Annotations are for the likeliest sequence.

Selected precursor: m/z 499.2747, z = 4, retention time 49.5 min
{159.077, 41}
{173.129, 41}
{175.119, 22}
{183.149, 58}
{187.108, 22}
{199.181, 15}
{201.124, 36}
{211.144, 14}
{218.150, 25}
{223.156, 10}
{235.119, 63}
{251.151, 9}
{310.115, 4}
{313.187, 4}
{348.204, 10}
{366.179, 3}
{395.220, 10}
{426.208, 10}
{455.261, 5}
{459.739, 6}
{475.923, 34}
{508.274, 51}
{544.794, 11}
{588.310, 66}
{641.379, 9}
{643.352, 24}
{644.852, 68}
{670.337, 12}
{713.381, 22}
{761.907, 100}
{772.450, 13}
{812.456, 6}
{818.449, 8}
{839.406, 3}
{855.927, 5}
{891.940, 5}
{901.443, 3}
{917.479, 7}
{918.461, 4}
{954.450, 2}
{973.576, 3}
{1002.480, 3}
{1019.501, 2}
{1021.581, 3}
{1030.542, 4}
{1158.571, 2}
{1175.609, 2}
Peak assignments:
159.077,b2
173.129,internal SL-CO
175.119,y1
183.149,internal IP-CO
187.108,internal SV
201.124,internal SL
211.144,internal IP
223.156,internal HI-CO
235.119,internal PH
251.151,internal HI
348.204,internal IPH
395.220,y8++
459.739,y9++
475.923,y14+++
508.274,y15+++
544.794,y11++
588.310,y12++
644.852,y13++
713.381,y14++
761.907,y15++
818.449,y16++
901.443,y9-NH3
1175.609,y12
Peptide: SASLIPHISGLEGGSVSARR, probability 0.99
Modified residues: none
Elemental formula: C84H144N28O28
Monoisotopic mass: 1993.0705 Da
Precursor mass error: -0.4 ppm
Intensity explained: 80%
Bond coverage: 10 of 19
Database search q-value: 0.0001
From protein: Transcription factor AP-2 gamma (Tfap2c, Q61312)
Location: 121-140
Measured neutral mass: 1993.070 Da
Stretches of unproven order: S1-A2, S3-L4, G10-L11, G13-R19

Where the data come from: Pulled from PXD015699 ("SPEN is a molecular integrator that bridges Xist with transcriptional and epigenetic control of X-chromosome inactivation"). The analysed material came from Mus musculus. The sample: material: nuclear extract; extract: GFP-trap immunoprecipitate. Protease used: trypsin. The peptide ions were fragmented by HCD; the mass spectrometer was Q Exactive HF-X.